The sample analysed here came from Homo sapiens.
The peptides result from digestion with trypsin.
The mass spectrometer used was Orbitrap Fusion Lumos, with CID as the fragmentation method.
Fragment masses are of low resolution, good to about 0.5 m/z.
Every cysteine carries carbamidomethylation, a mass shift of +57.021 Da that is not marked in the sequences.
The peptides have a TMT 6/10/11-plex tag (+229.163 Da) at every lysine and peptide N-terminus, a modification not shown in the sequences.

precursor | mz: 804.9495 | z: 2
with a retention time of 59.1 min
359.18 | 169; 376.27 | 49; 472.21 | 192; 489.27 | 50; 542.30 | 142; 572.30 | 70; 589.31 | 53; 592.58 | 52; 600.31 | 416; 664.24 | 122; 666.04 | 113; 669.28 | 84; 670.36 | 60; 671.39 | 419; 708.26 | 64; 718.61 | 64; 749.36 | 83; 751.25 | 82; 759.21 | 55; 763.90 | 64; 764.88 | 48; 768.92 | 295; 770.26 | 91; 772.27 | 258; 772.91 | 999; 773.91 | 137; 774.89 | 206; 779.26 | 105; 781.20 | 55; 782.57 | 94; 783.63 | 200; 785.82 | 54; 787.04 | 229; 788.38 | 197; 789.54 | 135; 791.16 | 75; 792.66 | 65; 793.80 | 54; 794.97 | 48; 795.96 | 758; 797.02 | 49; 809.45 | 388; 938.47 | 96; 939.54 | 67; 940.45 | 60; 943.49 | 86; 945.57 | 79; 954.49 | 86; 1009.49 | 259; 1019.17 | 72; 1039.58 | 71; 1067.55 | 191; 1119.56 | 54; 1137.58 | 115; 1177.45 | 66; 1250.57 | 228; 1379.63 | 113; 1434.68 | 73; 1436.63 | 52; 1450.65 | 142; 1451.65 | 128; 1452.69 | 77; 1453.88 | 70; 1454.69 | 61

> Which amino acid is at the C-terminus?
It is arginine (R).

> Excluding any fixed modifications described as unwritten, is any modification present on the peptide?
No modifications to list.

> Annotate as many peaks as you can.
359.18: b1; 472.21: b2; 542.30: y6; 572.30: a3; 600.31: b3; 671.39: b4; 795.96: precursor-18^2+; 809.45: y9; 938.47: y10; 939.54: y10 isotope; 954.49: b7; 1009.49: y11; 1039.58: a8; 1067.55: b8; 1119.56: y12-18; 1137.58: y12; 1250.57: y13; 1434.68: b13

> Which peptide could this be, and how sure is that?
ELQAEPGLPGAAAR
How sure: 0.99

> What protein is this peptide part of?
Kinesin-like protein KIF7 (KIF7, Q2M1P5), residues 425 to 438.

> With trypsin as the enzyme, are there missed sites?
None.